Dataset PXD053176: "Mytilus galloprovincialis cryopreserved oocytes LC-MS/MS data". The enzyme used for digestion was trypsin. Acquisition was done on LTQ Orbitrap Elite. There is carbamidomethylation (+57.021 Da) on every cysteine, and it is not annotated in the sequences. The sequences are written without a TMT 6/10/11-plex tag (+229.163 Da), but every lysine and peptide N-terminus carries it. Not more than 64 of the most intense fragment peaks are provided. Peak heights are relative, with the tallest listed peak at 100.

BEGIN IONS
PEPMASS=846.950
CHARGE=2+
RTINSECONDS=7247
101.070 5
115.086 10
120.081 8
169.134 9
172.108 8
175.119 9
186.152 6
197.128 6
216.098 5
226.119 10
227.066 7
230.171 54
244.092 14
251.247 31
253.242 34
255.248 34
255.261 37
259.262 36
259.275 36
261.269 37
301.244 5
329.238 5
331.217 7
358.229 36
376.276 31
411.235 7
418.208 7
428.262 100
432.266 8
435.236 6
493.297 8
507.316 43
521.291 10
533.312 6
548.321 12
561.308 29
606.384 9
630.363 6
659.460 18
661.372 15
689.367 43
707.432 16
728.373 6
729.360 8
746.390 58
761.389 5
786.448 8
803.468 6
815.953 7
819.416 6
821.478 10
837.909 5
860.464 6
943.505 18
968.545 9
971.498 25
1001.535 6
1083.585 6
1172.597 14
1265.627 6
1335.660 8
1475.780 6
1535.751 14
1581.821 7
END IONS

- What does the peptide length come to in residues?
  Residue count: 13.

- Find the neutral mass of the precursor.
  From (m/z − 1.00728) × 2 we get 1691.885 Da.

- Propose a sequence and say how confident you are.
  QYPNSIAFDPVGR
Assignment confidence: 99%
Alternative assignments: none found

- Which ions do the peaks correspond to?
  428.262 y4; 230.171 tag ion; 358.229 b1; 943.505 y9-H2O; 1172.597 y11; 521.291 b2; 175.119 y1; 493.297 a2; 1335.660 y12; 120.081 F immonium; 411.235 y4-NH3; 1265.627 b9; 819.416 b5; 101.070 Q immonium; 761.389 y7